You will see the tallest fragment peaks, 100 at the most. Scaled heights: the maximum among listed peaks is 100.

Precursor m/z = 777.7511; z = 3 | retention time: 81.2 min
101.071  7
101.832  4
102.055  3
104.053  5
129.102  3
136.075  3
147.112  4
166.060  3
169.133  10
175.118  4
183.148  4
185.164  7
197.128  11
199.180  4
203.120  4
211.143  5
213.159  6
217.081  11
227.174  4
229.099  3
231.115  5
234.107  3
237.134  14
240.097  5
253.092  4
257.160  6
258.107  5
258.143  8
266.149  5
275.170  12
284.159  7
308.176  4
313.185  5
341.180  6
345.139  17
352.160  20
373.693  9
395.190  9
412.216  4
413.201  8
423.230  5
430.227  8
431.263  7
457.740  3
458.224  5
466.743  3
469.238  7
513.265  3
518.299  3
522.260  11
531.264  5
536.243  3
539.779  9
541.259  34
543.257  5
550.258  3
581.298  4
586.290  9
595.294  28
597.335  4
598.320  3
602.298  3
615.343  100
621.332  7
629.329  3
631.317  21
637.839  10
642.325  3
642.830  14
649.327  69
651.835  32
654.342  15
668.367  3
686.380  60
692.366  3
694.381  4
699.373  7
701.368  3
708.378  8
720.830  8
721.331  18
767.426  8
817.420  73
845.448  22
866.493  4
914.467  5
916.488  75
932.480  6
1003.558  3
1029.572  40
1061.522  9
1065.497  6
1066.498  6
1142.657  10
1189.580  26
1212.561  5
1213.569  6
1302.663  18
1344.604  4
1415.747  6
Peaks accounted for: 147.112 y1 +K, 275.170 y2 +Q, 431.263 y4 +GV, 615.343 y6 +PS, 308.176 y6++, 686.380 y7 +A, 817.420 y8 +M, 916.488 y9 +V, 1029.572 y10 +I, 1142.657 y11 +L, 237.134 b2 +VH, 352.160 b3 +D, 536.243 b5 +PS, 649.327 b6 +I, 373.693 b7++ +P, 845.448 b8 +V, 423.230 b8++, 932.480 b9 +S, 466.743 b9++, 1061.522 b10 +E, 531.264 b10++, 1189.580 b11 +Q, 595.294 b11++, 1302.663 b12 +L, 651.835 b12++, 1415.747 b13 +I, 708.378 b13++, 129.102 y1-H2O, 257.160 y2-H2O, 258.143 y2-NH3, 597.335 y6-H2O, 598.320 y6-NH3, 668.367 y7-H2O, 631.317 b6-H2O, 914.467 b9-H2O, 457.740 b9-H2O++, 522.260 b10-H2O++, 586.290 b11-H2O++, 642.830 b12-H2O++, 699.373 b13-H2O++, 621.332 a6, 169.133 int. PV-CO, 183.148 int. IP-CO, 185.164 int. IV-CO, 197.128 int. PV, 199.180 int. LI-CO, 203.120 int. VM-CO, 211.143 int. IP, 213.159 int. IV, 217.081 int. SE, 227.174 int. LI, 231.115 int. VM, 240.097 int. EQ-H2O, 253.092 int. HD, 258.107 int. EQ, 266.149 int. PVS-H2O, 284.159 int. PVS, 341.180 int. PSGV, 345.139 int. SEQ, 413.201 int. DPSI, 458.224 int. SEQL, 469.238 int. PSGVQ, 541.259 int. PVSEQ, 654.342 int. PVSEQL, 101.071 imm. Q, 102.055 imm. E, 104.053 imm. M
Top hit: VHDPSIPVSEQLIVMAPSGVQK 99%
Chemical formula: C103H171N27O32S | Theoretical neutral mass: 2330.2304 Da | Precursor mass error: +0.5 ppm | Cleavages seen: 17 of 21 | Order taken from the database: V1-H2, P4-S5, P17-S18, G19-V20

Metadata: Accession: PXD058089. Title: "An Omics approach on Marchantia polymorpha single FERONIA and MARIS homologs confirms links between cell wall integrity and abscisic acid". This sample is of Marchantia polymorpha origin. Sample details: run type: fraction series; material: thallus with rhizoids; pooled conditions: Tak-1, Tak-2, Mpfer-1, Mpmri-1; extract: strong cation exchange fractionation; fraction: SCX fraction 8. The digestion used trypsin. Precursors were fragmented using HCD; instrument: Q Exactive Plus.